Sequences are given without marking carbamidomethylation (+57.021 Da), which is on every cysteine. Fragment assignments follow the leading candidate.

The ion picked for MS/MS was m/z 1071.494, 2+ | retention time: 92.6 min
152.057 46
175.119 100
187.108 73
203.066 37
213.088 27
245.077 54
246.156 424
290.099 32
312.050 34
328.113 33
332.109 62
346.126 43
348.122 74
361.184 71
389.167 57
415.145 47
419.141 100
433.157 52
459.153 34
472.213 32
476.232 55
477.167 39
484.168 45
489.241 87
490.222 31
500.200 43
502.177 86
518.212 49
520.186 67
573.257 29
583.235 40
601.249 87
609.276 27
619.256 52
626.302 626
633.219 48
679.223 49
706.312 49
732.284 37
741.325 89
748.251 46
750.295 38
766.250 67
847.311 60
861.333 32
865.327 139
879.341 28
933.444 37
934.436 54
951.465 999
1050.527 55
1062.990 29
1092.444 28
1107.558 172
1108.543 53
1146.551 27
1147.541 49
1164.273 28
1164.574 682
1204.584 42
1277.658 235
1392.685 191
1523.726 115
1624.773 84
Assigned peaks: 175.119 -> y1, 187.108 -> b2, 203.066 -> int(SD), 245.077 -> int(DE), 246.156 -> y2, 290.099 -> int(SSD), 328.113 -> int(DET-H2O), 332.109 -> int(SDE), 346.126 -> int(DET), 348.122 -> int(TMD), 361.184 -> y3, 389.167 -> b4, 419.141 -> int(SSDE), 433.157 -> int(SDET), 472.213 -> y4-NH3, 477.167 -> int(DETM), 489.241 -> y4, 500.200 -> b5-H2O, 518.212 -> b5, 601.249 -> b6-H2O, 609.276 -> y5-NH3, 619.256 -> b6, 626.302 -> y5, 706.312 -> int(PLDHQD), 732.284 -> b7-H2O, 741.325 -> y6, 750.295 -> b7, 847.311 -> b8-H2O, 865.327 -> b8, 933.444 -> y8-H2O, 934.436 -> y8-NH3, 951.465 -> y8, 1050.527 -> y9, 1092.444 -> b11, 1107.558 -> y10, 1147.541 -> y11-NH3, 1164.574 -> y11, 1277.658 -> y12, 1392.685 -> y13, 1523.726 -> y14, 1624.773 -> y15
Match: VSSDETMDIGGVPLDHQDAR (prob. 99%)
Calculated monoisotopic mass: 2140.9695 Da
Share of listed intensity explained: 84%
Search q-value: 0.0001
Order not fixed by the main ion series: V1-S2, S3-D4, P13-L14

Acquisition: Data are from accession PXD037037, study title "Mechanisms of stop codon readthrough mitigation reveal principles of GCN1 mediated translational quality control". Species in the dataset: Caenorhabditis elegans and Homo sapiens. The protease here was trypsin. MS2 spectra: HCD, acquired on Q Exactive HF.